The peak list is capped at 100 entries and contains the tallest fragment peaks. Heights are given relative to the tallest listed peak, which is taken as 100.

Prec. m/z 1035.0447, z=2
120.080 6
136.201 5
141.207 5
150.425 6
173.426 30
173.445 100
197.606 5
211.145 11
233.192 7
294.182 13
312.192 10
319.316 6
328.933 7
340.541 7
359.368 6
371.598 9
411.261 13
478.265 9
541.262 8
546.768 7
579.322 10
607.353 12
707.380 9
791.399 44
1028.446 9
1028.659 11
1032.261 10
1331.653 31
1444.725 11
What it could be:
* DVPLTVLPSDAGIPDTPFSK - fairly high, 90%
Calculated monoisotopic mass: 2068.0728 Da
Error: +1.0 ppm
Cleavages seen: 5 of 19
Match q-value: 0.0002
Protein's organism: Mus musculus
Neutral mass: 2068.075 Da
Order taken from the database: D1-V6, P8-I13, P14-D15, P17-K20
Interpreted peaks:
- immonium F, 120.080
- internal PLT-H2O, 294.182
- internal PLT, 312.192
- internal VPLT, 411.261
- y4, 478.265
- internal PSDAGI, 541.262
- y5, 579.322
- b6-H2O, 607.353
- y7, 791.399
- y13, 1331.653
- y14, 1444.725

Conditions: The sample is from Mus musculus. Sample conditions: material: testis lysate; treatment: SLX/SLXL1 antibody immunoprecipitation. Cleaved with trypsin. Fragment ions were generated by HCD.